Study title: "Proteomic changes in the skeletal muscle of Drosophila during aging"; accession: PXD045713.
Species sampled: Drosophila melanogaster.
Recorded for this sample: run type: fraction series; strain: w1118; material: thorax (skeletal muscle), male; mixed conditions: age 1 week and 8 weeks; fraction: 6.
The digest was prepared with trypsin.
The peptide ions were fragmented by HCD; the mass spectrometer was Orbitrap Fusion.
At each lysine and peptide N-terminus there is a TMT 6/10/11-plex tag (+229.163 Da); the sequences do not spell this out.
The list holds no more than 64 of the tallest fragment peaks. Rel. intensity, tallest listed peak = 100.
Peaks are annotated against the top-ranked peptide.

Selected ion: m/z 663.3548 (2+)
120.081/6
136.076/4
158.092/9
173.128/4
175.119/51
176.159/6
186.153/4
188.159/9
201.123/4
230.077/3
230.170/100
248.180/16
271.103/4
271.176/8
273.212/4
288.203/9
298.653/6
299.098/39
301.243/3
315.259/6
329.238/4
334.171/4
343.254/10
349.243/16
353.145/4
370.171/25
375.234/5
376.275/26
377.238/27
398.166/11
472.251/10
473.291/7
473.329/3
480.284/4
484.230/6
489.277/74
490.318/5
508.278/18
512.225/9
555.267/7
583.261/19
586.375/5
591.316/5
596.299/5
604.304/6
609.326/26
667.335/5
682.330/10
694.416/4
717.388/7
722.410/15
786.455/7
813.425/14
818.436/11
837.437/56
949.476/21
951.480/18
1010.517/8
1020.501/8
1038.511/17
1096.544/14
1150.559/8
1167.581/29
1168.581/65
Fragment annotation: y1 +R 175.119, y2 +I 288.203, y3 +S 375.234, y4 +N 489.277, y5 +D 604.304, y6 +L 717.388, y7 +T 818.436, y8 +M 949.476, b1 +F 377.238, b2 +M 508.278, b3 +T 609.326, b4 +L 722.410, b5 +D 837.437, b6 +N 951.480, b7 +S 1038.511, y1-NH3 158.092, y2-NH3 271.176, y4-NH3 472.251, b3-H2O 591.316, b7-H2O 1020.501, a1 349.243, a2 480.284, a4 694.416, a7 1010.517, int(SI-CO) 173.128, int(SI) 201.123, int(DN) 230.077, imm. F 120.081, intact tag 230.170
Peptide call: FMTLDNSIR, near certain, 99%
Modifications: only the fixed ones | Chemical formula: C55[13C]4H97N14[15N]O17S | Share of listed intensity explained: 58% | Protein: Nucleic-acid-binding protein from mobile element jockey (gag, P21330) | Taxon: Drosophila melanogaster